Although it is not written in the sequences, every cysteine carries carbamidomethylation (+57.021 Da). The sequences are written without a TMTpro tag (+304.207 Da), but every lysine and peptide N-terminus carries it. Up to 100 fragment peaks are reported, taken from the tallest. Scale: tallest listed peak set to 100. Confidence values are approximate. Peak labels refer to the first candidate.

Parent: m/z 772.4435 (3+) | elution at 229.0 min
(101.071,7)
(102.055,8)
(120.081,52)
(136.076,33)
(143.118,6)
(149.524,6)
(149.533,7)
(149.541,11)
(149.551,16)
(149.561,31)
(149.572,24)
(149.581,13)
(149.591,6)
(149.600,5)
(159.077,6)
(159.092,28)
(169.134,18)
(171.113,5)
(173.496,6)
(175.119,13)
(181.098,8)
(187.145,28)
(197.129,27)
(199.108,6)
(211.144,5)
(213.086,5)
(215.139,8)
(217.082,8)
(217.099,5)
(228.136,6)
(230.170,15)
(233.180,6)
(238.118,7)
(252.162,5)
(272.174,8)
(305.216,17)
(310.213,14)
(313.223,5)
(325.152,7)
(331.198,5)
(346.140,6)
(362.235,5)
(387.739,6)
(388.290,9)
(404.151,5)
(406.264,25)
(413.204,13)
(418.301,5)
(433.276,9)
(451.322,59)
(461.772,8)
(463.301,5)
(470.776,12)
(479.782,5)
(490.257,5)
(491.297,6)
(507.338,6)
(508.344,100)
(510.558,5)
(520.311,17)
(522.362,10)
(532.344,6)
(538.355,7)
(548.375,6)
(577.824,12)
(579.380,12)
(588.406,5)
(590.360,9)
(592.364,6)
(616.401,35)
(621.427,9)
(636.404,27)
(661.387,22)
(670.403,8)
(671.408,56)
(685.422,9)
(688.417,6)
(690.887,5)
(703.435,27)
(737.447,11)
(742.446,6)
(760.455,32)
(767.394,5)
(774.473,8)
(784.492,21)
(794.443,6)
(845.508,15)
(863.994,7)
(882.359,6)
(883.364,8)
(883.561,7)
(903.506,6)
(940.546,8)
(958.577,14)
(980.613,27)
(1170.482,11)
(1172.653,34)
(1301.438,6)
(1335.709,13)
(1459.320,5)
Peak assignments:
y(1) 451.322
y(2) 508.344
y(3) 671.408
y(4) 784.492
y(5) 883.561
y(6) 980.613
b(1) 406.264
b(3) 616.401
b(4) 703.435
b(5) 760.455
b(9) 1172.653
b(10) 1335.709
b(4)-H2O 685.422
b(5)-H2O 742.446
b(7)-H2O 940.546
a(3) 588.406
internal PVL 310.213
internal PTVD 413.204
imm Y 136.076
whole tag 305.216
Best match: TPLSGPTVDYPVLYGK
P(correct): 99%
Molecular formula: C96[13C]14H173N19[15N]4O30 | Monoisotopic mass: 2314.3070 Da | Share of listed intensity explained: 40% | Bond coverage: 11 of 15 | Precursor neutral mass: 2314.309 Da

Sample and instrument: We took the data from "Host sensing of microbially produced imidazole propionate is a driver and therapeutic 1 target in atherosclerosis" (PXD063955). The sample derives from Mus musculus. The proteins underwent trypsin digestion. The mass spectrometer used was Orbitrap Fusion, with HCD as the fragmentation method.